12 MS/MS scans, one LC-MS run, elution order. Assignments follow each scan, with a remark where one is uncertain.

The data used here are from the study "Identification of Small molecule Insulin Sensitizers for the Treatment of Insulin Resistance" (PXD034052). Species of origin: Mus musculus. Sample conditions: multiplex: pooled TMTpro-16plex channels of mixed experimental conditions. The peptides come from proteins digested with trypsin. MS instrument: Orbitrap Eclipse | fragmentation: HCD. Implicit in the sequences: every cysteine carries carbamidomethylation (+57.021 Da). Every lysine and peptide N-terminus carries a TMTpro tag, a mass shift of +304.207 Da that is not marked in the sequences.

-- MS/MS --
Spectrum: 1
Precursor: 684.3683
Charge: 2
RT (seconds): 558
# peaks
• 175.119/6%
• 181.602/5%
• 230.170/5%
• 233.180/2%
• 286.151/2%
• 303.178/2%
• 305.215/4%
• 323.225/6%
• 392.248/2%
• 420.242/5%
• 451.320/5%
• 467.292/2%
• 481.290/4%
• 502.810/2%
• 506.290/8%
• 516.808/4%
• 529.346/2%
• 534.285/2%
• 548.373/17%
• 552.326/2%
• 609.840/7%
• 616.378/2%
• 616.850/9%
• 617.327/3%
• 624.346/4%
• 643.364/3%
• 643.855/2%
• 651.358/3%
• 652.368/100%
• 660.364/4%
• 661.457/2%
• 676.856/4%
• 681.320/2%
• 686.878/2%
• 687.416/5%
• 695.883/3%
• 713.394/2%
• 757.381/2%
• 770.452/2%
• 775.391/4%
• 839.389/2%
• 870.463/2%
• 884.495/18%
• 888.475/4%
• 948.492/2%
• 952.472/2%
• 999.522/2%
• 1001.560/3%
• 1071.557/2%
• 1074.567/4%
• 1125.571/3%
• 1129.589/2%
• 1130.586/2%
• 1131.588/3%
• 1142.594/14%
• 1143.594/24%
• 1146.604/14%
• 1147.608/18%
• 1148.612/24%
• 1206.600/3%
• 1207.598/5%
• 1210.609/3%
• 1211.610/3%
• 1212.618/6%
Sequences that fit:
1) DNM(ox)ASLIQR (confidence 90%)
Peak annotations:
175.119,y1
303.178,y2
529.346,y4
616.378,y5
687.416,y6
948.492,y8
420.242,b1
534.285,b2
681.320,b3
839.389,b5
952.472,b6
286.151,y2-NH3
770.452,y7-CH4SO
884.495,y8-CH4SO
775.391,b5-CH4SO
888.475,b6-CH4SO
1001.560,b7-CH4SO
392.248,a1
506.290,a2
652.368,parent-CH4SO 2+
305.215,intact tag

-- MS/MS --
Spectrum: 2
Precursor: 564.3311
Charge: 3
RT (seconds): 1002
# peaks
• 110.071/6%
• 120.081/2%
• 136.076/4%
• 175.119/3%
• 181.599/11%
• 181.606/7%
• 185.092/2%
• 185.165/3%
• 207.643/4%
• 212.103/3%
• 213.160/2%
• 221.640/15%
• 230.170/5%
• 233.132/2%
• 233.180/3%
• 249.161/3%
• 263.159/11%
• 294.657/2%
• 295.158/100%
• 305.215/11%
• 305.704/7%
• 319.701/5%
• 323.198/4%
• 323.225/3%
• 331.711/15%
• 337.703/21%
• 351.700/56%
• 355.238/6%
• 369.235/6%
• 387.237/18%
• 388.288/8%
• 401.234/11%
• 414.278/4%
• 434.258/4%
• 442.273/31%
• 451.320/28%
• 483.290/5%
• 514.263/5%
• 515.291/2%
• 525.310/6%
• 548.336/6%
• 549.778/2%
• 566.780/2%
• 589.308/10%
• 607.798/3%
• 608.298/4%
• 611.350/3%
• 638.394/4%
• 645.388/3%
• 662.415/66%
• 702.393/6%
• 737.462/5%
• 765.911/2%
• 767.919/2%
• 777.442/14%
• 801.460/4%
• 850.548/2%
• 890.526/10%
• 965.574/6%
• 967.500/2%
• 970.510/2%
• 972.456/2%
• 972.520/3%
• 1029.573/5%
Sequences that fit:
1) HM(ox)LVLDPNK (confidence 99%)
Peak annotations:
451.320,y1
662.415,y3
331.711,y3 2+
777.442,y4
890.526,y5
442.273,b1
221.640,b1 2+
589.308,b2
295.158,b2 2+
702.393,b3
351.700,b3 2+
801.460,b4
401.234,b4 2+
1029.573,b6
515.291,b6 2+
548.336,y2-NH3
645.388,y3-NH3
323.198,y3-NH3 2+
525.310,b2-CH4SO
638.394,b3-CH4SO
737.462,b4-CH4SO
850.548,b5-CH4SO
965.574,b6-CH4SO
414.278,a1
185.165,int LV-CO
212.103,int PN
213.160,int LV
110.071,Imm-H
305.215,intact tag

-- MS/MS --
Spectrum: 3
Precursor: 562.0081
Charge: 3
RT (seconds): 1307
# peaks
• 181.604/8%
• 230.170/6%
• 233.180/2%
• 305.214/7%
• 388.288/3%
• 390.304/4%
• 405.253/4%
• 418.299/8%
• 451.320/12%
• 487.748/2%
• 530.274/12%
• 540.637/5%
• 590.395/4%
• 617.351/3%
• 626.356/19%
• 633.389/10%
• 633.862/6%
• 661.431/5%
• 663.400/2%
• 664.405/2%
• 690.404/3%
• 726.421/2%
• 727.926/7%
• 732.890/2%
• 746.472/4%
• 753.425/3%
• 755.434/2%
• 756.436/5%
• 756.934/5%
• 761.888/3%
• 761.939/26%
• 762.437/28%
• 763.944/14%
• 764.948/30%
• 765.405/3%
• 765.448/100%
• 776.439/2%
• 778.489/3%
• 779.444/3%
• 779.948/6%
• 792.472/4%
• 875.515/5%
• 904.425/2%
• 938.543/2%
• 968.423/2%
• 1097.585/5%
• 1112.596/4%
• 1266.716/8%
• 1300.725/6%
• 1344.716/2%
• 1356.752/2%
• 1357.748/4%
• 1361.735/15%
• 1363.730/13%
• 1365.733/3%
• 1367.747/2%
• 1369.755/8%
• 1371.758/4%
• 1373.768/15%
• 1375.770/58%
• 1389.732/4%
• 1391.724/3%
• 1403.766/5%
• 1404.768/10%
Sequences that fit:
1) ISQLEMARK (confidence 90%)
Peak annotations:
451.320,y1
405.253,y4 2+
938.543,y5
1266.716,y8
633.862,y8 2+
418.299,b1
633.389,b3
746.472,b4
875.515,b5
617.351,b8 2+
590.395,y2-NH3
661.431,y3-NH3
792.472,y4-NH3
390.304,a1
305.214,intact tag

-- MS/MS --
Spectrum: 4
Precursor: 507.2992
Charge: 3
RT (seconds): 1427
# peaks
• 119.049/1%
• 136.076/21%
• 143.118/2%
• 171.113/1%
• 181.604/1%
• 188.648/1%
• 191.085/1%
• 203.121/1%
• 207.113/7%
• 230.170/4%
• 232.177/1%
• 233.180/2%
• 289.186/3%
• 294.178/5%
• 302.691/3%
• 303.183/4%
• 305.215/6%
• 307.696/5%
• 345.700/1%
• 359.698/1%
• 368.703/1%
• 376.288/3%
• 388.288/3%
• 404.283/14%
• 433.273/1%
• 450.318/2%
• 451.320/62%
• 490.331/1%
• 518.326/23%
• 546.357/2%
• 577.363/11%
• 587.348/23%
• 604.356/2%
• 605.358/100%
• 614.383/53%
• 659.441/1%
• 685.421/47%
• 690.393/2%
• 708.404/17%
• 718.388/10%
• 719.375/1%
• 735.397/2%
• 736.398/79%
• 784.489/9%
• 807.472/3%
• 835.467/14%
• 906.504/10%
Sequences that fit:
1) VNSMVAYK (confidence 99%)
Peak annotations:
451.320,y1
614.383,y2
307.696,y2 2+
685.421,y3
784.489,y4
404.283,b1
518.326,b2
605.358,b3
736.398,b4
835.467,b5
906.504,b6
587.348,b3-H2O
718.388,b4-H2O
719.375,b4-NH3
376.288,a1
490.331,a2
577.363,a3
708.404,a4
807.472,a5
143.118,int VA-CO
171.113,int VA
136.076,Imm-Y
305.215,intact tag

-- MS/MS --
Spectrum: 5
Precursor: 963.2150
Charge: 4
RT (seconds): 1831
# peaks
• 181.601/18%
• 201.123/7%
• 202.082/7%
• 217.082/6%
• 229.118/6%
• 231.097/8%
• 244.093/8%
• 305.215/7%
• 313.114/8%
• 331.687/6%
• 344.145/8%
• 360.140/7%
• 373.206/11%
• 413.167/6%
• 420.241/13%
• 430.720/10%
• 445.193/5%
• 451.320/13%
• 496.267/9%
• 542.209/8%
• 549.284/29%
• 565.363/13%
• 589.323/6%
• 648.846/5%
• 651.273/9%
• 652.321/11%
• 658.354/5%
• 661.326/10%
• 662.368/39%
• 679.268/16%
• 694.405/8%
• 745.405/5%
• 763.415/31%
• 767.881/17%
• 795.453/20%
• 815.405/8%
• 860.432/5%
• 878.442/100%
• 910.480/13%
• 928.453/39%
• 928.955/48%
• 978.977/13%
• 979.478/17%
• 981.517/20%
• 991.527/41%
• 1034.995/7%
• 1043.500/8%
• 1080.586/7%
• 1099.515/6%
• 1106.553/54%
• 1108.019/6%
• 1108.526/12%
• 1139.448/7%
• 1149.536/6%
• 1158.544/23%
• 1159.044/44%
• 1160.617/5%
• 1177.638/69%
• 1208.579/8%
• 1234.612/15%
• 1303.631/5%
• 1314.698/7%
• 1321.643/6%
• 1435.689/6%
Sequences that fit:
1) DELTDLDQSNVTEETPEGEEHPVADTENK (confidence 99%)
Peak annotations:
451.320,y1
565.363,y2
694.405,y3
795.453,y4
910.480,y5
981.517,y6
1080.586,y7
1177.638,y8
589.323,y8 2+
1314.698,y9
815.405,y12 2+
928.453,y14 2+
978.977,y15 2+
1043.500,y16 2+
1108.019,y17 2+
1158.544,y18 2+
420.241,b1
549.284,b2
662.368,b3
763.415,b4
878.442,b5
991.527,b6
1106.553,b7
1234.612,b8
1321.643,b9
1435.689,b10
1160.617,y8-NH3
648.846,y9-H2O 2+
1099.515,y17-NH3 2+
1149.536,y18-H2O 2+
745.405,b4-H2O
860.432,b5-H2O
1303.631,b9-H2O
201.123,int VT
202.082,int SN
217.082,int TD
229.118,int DL
231.097,int TE
244.093,int DQ
344.145,int DLD
360.140,int TEE
413.167,int PEGE
445.193,int TDLD
542.209,int PEGEE
679.268,int PEGEEH
305.215,intact tag
928.955,y14 2+ iso1
979.478,y15 2+ iso1
1108.526,y17 2+ iso1
1159.044,y18 2+ iso1

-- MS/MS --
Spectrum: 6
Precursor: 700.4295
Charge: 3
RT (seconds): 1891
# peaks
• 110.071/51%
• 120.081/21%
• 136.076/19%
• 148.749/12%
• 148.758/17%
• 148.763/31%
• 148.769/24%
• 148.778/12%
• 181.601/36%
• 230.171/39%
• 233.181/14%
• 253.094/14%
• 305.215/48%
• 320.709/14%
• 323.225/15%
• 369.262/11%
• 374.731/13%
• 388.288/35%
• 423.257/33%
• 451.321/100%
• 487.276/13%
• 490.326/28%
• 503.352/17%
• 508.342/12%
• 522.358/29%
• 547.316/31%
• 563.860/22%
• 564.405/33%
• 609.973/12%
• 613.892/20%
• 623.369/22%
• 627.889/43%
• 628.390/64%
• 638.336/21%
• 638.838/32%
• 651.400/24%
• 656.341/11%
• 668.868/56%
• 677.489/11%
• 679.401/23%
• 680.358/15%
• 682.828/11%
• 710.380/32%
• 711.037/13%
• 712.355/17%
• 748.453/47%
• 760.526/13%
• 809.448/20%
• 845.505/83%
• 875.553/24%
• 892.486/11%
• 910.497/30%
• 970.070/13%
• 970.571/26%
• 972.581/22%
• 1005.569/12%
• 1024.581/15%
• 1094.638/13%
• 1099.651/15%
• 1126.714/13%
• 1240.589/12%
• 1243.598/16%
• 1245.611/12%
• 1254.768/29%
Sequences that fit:
1) KIEFQPPEAK (confidence 99%)
Peak annotations:
451.321,y1
522.358,y2
651.400,y3
748.453,y4
374.731,y4 2+
845.505,y5
423.257,y5 2+
369.262,b1 2+
490.326,b3 2+
1126.714,b4
563.860,b4 2+
1254.768,b5
627.889,b5 2+
120.081,Imm-F
305.215,intact tag
628.390,b5 2+ iso1

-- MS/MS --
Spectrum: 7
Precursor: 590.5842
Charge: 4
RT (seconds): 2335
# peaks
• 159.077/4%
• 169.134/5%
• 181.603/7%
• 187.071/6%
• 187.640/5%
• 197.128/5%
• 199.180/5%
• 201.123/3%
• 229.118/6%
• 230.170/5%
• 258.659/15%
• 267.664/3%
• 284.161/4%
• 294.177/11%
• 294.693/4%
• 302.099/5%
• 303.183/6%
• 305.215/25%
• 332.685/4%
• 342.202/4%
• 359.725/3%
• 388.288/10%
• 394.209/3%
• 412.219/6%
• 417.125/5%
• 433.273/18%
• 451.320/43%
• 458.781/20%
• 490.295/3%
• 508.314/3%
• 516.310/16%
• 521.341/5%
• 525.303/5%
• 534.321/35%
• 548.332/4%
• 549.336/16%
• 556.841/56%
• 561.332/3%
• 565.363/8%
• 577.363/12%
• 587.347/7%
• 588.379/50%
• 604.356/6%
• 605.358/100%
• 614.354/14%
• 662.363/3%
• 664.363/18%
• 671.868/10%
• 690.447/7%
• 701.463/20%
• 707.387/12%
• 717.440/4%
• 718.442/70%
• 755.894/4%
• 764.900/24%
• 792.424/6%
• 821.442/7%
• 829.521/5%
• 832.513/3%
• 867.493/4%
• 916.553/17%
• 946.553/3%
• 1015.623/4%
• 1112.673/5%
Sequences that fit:
1) QTALLDADDPVSQLHK (confidence 99%)
Peak annotations:
451.320,y1
588.379,y2
294.693,y2 2+
701.463,y3
829.521,y4
916.553,y5
458.781,y5 2+
1015.623,y6
508.314,y6 2+
1112.673,y7
556.841,y7 2+
614.354,y8 2+
671.868,y9 2+
707.387,y10 2+
764.900,y11 2+
821.442,y12 2+
433.273,b1
534.321,b2
605.358,b3
718.442,b4
946.553,b6
548.332,y7-NH3 2+
755.894,y11-H2O 2+
516.310,b2-H2O
587.347,b3-H2O
577.363,a3
690.447,a4
159.077,int DA-CO
169.134,int PV-CO
187.071,int DA
197.128,int PV
201.123,int LD-CO
229.118,int LD
284.161,int PVS
302.099,int DAD
342.202,int LLD
412.219,int PVSQ
417.125,int DADD
525.303,int PVSQL
662.363,int PVSQLH
305.215,intact tag

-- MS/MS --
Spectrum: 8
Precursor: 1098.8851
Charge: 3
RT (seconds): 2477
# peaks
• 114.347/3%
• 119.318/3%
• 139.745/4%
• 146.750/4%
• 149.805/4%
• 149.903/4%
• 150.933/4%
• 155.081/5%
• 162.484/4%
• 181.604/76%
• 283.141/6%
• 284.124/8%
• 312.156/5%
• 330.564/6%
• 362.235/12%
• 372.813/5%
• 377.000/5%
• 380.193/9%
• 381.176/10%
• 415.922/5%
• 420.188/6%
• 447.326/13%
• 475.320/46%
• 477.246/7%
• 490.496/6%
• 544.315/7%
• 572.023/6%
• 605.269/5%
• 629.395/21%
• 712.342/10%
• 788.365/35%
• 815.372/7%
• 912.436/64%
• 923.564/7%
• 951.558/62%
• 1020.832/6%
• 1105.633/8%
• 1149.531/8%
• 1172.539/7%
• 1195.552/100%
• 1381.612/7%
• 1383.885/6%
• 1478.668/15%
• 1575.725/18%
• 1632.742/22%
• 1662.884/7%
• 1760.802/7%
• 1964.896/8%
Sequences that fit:
1) GLPGPPGAPGPQGFQGPPGEPGEPGGSGPMGPR (confidence 90%)
Peak annotations:
912.436,y10
1195.552,y13
1381.612,y15
1478.668,y16
1575.725,y17
788.365,y17 2+
1632.742,y18
1760.802,y19
1964.896,y21
1172.539,y25 2+
362.235,b1
475.320,b2
629.395,b4
951.558,b8
1105.633,b10
1662.884,b15
447.326,a2
923.564,a8
155.081,int PG
283.141,int GPQ
284.124,int PGE
380.193,int PGPQ
381.176,int PPGE
477.246,int PGPPGA

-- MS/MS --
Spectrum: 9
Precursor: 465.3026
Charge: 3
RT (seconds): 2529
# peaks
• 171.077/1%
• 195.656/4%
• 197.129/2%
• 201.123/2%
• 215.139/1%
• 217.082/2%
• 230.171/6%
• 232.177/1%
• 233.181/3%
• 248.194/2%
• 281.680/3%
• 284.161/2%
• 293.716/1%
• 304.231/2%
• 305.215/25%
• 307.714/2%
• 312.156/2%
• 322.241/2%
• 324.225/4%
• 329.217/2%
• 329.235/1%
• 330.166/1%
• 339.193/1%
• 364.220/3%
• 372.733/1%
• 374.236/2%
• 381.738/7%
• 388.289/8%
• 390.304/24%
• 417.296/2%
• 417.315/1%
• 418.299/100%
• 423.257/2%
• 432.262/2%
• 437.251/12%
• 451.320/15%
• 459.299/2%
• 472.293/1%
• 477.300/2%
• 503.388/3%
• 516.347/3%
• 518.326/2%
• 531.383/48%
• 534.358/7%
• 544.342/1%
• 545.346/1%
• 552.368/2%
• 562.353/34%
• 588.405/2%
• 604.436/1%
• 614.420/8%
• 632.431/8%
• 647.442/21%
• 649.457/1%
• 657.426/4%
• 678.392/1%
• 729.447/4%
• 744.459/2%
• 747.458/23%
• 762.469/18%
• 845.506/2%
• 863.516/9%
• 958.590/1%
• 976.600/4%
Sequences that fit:
1) IISEPVK (confidence 35%)
2) LLSEPVK (confidence 35%)
These differ only by I and L, which have the same mass.
Peak annotations (top candidate):
451.320,y1
647.442,y3
324.225,y3 2+
863.516,y5
432.262,y5 2+
976.600,y6
418.299,b1
531.383,b2
747.458,b4
845.506,y5-H2O
423.257,y5-H2O 2+
958.590,y6-H2O
729.447,b4-H2O
390.304,a1
503.388,a2
459.299,parent-H2O 3+
197.129,int PV
201.123,int IS
217.082,int SE
312.156,int ISE-H2O
330.166,int ISE
305.215,intact tag

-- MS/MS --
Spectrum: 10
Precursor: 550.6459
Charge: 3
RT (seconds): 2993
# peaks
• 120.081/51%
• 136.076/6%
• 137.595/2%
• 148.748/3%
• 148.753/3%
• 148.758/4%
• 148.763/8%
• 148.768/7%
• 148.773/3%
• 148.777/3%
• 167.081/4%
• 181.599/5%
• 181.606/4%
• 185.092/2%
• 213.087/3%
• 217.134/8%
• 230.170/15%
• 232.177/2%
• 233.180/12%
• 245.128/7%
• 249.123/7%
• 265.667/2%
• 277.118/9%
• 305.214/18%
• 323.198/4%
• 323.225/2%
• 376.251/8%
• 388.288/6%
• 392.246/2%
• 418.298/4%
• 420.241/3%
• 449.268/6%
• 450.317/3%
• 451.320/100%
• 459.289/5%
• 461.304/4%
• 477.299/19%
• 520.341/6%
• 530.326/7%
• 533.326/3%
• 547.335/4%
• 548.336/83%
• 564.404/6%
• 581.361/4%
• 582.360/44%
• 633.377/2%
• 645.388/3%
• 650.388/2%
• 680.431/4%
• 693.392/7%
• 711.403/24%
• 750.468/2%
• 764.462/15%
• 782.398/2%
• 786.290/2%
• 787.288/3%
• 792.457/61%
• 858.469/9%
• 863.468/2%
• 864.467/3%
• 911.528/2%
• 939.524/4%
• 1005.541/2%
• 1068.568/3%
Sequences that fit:
1) ATAPFFEMK (confidence 99%)
Peak annotations:
451.320,y1
582.360,y2
711.403,y3
858.469,y4
1005.541,y5
376.251,b1
477.299,b2
548.336,b3
645.388,b4
792.457,b5
939.524,b6
1068.568,b7
693.392,y3-H2O
459.289,b2-H2O
530.326,b3-H2O
520.341,a3
764.462,a5
911.528,a6
217.134,int PF-CO
245.128,int PF
249.123,int FE-CO
277.118,int FE
120.081,Imm-F
305.214,intact tag

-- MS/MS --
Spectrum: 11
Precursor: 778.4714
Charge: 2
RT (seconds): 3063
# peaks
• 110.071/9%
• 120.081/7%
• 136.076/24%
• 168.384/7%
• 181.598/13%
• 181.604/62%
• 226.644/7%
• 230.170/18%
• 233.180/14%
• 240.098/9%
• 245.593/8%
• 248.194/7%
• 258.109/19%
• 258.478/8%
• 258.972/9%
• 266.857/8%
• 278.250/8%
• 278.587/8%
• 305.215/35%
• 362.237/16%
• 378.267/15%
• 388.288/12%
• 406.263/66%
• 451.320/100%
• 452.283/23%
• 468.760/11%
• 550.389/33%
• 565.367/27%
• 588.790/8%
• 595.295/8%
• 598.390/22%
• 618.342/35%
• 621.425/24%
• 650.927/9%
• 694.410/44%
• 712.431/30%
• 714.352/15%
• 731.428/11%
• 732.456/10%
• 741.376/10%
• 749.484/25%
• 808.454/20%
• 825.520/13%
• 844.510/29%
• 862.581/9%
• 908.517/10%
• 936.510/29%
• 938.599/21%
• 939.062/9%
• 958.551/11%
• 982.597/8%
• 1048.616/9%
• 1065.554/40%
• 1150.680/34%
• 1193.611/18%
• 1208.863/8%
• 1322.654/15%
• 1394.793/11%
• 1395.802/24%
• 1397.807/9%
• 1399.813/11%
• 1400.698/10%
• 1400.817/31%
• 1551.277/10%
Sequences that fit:
1) TPDLLNFK (confidence 99%)
Peak annotations:
451.320,y1
598.390,y2
712.431,y3
825.520,y4
938.599,y5
1150.680,y7
406.263,b1
618.342,b3
731.428,b4
844.510,b5
958.551,b6
378.267,a1
120.081,Imm-F
305.215,intact tag

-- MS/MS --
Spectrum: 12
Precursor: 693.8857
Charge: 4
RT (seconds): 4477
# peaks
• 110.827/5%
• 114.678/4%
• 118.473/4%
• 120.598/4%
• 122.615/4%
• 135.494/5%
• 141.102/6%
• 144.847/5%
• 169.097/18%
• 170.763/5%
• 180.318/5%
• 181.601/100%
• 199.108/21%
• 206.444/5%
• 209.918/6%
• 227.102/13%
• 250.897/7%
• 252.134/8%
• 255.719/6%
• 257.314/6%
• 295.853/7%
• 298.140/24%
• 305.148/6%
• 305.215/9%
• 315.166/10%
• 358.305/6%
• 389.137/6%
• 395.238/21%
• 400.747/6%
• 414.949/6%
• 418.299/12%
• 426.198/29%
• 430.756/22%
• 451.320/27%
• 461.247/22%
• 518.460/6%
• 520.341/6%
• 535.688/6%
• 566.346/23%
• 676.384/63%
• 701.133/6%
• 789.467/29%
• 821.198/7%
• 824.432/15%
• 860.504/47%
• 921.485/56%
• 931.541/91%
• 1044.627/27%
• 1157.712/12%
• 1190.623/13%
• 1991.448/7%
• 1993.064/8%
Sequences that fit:
1) IEELAAILPAEQPTAPEEDK (confidence 99%)
Peak annotations:
451.320,y1
566.346,y2
824.432,y4
921.485,y5
461.247,y5 2+
1190.623,y8
418.299,b1
676.384,b3
789.467,b4
860.504,b5
931.541,b6
1044.627,b7
1157.712,b8
141.102,int PA-CO
169.097,int PA
199.108,int PT
227.102,int PE
298.140,int PAE
426.198,int PAEQ
305.215,intact tag